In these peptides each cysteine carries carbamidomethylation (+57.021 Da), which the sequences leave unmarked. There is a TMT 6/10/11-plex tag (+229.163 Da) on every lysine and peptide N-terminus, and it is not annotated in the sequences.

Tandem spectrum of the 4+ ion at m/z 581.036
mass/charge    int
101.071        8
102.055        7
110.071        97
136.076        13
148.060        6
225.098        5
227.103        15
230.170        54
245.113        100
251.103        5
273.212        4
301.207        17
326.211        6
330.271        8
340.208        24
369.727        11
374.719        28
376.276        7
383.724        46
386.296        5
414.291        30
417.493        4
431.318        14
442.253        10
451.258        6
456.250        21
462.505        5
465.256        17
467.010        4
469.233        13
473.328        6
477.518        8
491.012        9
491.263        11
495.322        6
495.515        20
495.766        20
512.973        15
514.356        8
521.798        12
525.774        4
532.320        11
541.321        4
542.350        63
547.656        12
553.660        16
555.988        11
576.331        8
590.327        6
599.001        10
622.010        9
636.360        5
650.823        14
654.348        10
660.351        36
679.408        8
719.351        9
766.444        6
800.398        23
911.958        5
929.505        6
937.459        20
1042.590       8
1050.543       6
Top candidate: ALQHSYLHKEES[Phospho]DPE, probability 99%
Elemental formula: C93[13C]8H156N23[15N]2O35P; Calculated monoisotopic mass: 2320.1142 Da; Share of listed intensity explained: 65%; Backbone bonds with an ion: 13 of 14; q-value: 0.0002; From protein: Cyclin-dependent kinase 4 (Cdk4, P35426); Species: Rattus norvegicus; Order not shown by the fragments: S12-D13
Matched peaks:
148.060,y1 +E
245.113,y2 +P
301.207,b1 +A
414.291,b2 +L
542.350,b3 +Q
679.408,b4 +H
340.208,b4²⁺
766.444,b5 +S
383.724,b5²⁺
929.505,b6 +Y
465.256,b6²⁺
1042.590,b7 +L
521.798,b7²⁺
590.327,b8²⁺ +H
512.973,b9³⁺ +K
555.988,b10³⁺ +E
599.001,b11³⁺ +E
227.103,y2-H2O
374.719,b5-H2O²⁺
456.250,b6-H2O²⁺
273.212,a1
386.296,a2
514.356,a3
225.098,int HS
251.103,int SY
495.322,int HK
101.071,Q immonium
102.055,E immonium
110.071,H immonium
136.076,Y immonium
230.170,intact tag

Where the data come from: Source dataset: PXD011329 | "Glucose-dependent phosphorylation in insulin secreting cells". Sample origin: Rattus norvegicus. Sample conditions: strain: INS-1E; material: cell lysate; medium: Krebs-Ringer bicarbonate HEPES buffer; extract: TiO2 phosphopeptide-enriched; multiplexed conditions: high glucose 16.7 mM and low glucose 2.5 mM at 5, 30 and 60 min. Cleavage enzyme: trypsin. Mass spectrometer used: LTQ Orbitrap Elite.